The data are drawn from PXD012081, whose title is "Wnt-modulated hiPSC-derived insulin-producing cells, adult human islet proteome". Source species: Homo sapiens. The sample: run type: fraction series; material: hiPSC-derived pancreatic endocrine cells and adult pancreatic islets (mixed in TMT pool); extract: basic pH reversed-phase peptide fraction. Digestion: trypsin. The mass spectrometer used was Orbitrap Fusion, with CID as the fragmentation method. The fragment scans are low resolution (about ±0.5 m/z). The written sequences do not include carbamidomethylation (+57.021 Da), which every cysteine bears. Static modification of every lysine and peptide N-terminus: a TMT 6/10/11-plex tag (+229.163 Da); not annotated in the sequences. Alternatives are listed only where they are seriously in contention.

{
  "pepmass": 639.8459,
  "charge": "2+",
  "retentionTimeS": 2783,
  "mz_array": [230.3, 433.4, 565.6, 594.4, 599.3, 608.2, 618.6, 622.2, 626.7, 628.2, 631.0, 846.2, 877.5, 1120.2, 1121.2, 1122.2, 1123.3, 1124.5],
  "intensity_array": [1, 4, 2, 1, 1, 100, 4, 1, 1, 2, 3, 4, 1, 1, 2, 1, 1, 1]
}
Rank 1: AQMAALAAM[+15.9949]R
Conf.: 0.40
Runners-up: AQM[+15.9949]AALAAMR (prob. 0.20)
The fragments leave the site open.
Measured neutral mass: 1277.677 Da
Annotated peaks (best match): 631.0 is precursor-18^2+